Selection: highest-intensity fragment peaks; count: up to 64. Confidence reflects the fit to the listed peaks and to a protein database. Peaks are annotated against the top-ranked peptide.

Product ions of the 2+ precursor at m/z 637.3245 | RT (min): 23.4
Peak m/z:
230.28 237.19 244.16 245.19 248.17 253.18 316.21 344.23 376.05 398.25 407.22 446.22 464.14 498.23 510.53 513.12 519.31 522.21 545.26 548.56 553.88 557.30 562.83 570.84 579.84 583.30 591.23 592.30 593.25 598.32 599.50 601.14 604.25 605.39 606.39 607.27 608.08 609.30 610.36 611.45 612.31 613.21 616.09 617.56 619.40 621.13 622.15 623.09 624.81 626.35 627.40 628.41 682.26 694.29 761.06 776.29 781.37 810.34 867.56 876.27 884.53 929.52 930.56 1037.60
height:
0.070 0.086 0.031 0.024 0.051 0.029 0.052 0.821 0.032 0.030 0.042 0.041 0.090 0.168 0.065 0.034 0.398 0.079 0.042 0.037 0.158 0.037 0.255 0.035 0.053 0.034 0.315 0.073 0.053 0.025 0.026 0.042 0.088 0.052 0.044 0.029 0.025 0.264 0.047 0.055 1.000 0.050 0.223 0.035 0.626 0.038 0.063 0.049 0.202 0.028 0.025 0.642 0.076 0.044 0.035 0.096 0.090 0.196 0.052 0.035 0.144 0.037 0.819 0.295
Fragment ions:
ion	m/z
y2+	237.19
a1+	316.21
b1+	344.23
y3+	407.22
y4-H2O+	446.22
y4+	464.14
b3+	498.23
b8++	519.31
b9++	562.83
prec-H2O++	628.41
b5+	682.26
y7+	776.29
b6+	810.34
b7+	867.56
y9+	930.56
b8+	1037.60
Putative IDs: {"(tmt)-NPGPSQGK(ac)SM": "near certain"}
PTMs: a TMT 6/10/11-plex tag on the N-terminus and acetylation on K8
Monoisotopic mass: 1272.6335 Da
Matched intensity: 47%
Protein: Transcriptional regulator ATRX (ATRX, P46100)
Taxon: Homo sapiens
Measured neutral mass: 1272.634 Da

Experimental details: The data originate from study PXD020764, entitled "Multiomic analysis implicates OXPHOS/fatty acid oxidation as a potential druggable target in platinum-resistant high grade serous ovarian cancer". This sample is of Homo sapiens origin. Paired high grade serous ovarian cancer cell lines taken from three patients before and after acquiring platinum resistance were treated with carboplatin (8 and 24 hours) or vehicle, in biological triplicate, and profiled by multiomics to find pathways linked to resistance. These runs are the acetylome of the cell lines, multiplexed as six TMT-10plex groups, each with a pooled bridge channel. The sample: material: cells; health: high grade serous ovarian cancer; extract: acetyl-lysine peptide enrichment (acetylome); multiplexed conditions: cell line pairs (platinum-sensitive and resistant), carboplatin 8 h, 24 h or vehicle, plus bridge channel. Digestion protease: trypsin. Fragmentation: CID; instrument: Orbitrap Fusion. MS2 resolution: low (0.5 m/z tolerance).